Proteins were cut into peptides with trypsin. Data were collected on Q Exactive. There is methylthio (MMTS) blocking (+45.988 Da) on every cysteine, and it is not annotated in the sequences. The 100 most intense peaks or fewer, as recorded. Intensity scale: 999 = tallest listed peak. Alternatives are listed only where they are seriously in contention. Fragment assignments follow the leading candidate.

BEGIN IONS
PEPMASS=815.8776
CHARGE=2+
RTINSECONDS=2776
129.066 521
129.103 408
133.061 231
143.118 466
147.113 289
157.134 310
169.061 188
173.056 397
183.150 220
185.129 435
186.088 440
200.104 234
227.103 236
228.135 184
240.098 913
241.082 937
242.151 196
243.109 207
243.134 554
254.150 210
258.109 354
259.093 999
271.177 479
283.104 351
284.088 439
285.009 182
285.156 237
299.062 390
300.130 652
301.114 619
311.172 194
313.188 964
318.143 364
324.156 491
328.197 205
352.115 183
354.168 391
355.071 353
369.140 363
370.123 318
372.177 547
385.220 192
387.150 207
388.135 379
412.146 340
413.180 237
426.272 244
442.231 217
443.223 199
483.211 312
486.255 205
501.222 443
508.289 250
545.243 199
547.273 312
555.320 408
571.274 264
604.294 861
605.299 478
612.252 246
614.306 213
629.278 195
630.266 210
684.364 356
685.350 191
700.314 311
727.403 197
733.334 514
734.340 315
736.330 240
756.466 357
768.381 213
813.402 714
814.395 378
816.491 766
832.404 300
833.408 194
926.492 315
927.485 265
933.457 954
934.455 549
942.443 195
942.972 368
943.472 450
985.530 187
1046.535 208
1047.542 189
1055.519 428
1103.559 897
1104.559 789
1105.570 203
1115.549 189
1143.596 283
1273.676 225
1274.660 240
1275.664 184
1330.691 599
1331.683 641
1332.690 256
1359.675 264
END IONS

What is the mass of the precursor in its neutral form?
It comes to 1629.741 Da, via (m/z − 1.00728) × 2.

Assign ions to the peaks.
133.061	y1 +N
318.143	y3 +QG
185.129	b2 +IA
313.188	b3 +Q
426.272	b4 +L
555.320	b5 +E
684.364	b6 +E
813.402	b7 +E
926.492	b8 +L
1055.519	b9 +E
173.056	y2-17
300.130	y3-18
301.114	y3-17
157.134	a2

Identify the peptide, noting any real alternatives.
IAQLEEELEEEQGN
Conf.: very strong

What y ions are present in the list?
y1 and y3.